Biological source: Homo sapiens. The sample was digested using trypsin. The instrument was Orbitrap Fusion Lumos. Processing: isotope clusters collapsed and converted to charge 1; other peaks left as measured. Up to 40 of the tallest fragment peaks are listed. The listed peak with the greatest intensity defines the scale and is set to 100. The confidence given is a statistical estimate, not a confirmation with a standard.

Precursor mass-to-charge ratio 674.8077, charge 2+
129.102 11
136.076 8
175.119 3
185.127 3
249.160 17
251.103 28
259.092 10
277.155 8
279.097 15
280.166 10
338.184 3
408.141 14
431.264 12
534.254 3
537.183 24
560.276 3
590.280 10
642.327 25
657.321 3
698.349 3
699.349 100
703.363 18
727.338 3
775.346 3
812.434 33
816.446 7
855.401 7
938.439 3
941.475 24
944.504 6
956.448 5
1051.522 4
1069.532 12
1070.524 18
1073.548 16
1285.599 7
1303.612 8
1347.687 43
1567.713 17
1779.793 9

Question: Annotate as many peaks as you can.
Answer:
185.13 y1
642.33 y5
699.35 y6
812.43 y7
941.48 y8
1070.52 y9
279.10 b2
408.14 b3
537.18 b4
251.10 a2
259.09 int EE
136.08 imm Y

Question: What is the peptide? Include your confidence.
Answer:
1. DYEEIGPSIC(+57.02)R(+10.01) 0.99